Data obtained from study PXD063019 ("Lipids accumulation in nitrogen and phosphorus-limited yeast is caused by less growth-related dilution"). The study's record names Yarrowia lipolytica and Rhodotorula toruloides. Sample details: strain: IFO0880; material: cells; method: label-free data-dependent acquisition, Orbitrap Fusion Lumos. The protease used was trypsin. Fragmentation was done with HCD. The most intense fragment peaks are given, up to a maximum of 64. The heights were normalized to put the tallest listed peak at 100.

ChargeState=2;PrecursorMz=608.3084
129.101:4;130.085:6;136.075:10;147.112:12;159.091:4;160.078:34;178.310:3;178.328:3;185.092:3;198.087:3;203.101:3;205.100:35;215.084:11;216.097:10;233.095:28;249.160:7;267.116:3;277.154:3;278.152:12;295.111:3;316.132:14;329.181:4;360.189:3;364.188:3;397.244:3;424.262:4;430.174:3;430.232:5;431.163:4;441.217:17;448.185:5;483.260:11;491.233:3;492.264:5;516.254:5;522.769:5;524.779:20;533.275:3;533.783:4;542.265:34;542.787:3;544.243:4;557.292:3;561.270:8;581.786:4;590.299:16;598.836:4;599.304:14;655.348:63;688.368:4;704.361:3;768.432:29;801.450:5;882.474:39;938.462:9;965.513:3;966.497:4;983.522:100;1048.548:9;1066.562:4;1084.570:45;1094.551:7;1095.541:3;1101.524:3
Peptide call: MTTNIITYMK (0.99)
Mods: none; Elemental formula: C53H90N12O16S2; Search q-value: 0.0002
Peak annotations: y1-18 = 129.101, y1-17 = 130.085, Imm-Y = 136.075, y1 = 147.112, internal TT-18 = 185.092, internal TN-18 = 198.087, internal TT = 203.101, a2 = 205.100, b2-18 = 215.084, internal TN = 216.097, b2 = 233.095, internal YM-28 = 267.116, y2 = 278.152, internal YM = 295.111, b3-18 = 316.132, internal TNI = 329.181, b4-18 = 430.174, internal TTNI = 430.232, b4-17 = 431.163, y3 = 441.217, b4 = 448.185, y8-18^2 = 483.260, y8^2 = 492.264, a5 = 533.275, y9-18^2 = 533.783, y4 = 542.265, y9^2 = 542.787, b5-17 = 544.243, b5 = 561.270, precursor-18^2 = 599.304, y5 = 655.348, y6 = 768.432, y7 = 882.474, b8 = 938.462, y8-18 = 965.513, y8-17 = 966.497, y8 = 983.522, y9-18 = 1066.562, y9 = 1084.570